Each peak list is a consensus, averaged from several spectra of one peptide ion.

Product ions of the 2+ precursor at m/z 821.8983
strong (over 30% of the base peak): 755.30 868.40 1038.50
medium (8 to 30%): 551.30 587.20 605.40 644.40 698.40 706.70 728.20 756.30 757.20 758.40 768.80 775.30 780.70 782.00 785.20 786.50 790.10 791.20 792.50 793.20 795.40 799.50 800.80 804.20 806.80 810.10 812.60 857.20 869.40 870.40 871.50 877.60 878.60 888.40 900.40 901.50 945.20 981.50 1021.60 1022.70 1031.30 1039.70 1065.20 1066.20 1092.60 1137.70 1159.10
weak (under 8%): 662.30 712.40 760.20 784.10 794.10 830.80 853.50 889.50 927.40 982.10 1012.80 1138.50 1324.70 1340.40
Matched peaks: {"y7": 755.30, "y10": 1038.50, "y8": 868.40, "y7 iso1": 756.30, "y5": 551.30, "b8": 888.40, "y6": 698.40, "b8-H2O": 870.40, "b5-H2O": 587.20, "b7": 775.30, "y8 iso1": 869.40, "y10 iso1": 1039.70, "b6-H2O": 644.40, "y11": 1137.70, "b10": 1092.60, "y9": 981.50, "b5": 605.40, "b8 iso1": 889.50, "b9-H2O": 927.40, "y11 iso1": 1138.50, "b6": 662.30}
Sequences that fit:
* ETFQVGIIGFGDM[Oxidation]GR: very high, 99%
Modified residues: oxidation on M13
Formula: C72H111N19O23S
Calculated mass: 1641.7821 Da
Matched intensity: 49%
Bond coverage: 7 of 14
Source protein: Probable prephenate dehydrogenase [NADP(+)] (tyr1, O60078)
Taxon: Schizosaccharomyces pombe
Stretches of unproven order: E1-Q4, G11-R15

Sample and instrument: The analysed material came from Schizosaccharomyces pombe. The method of fragmentation was CID. Low-resolution MS/MS; allow 0.5 m/z on fragment masses.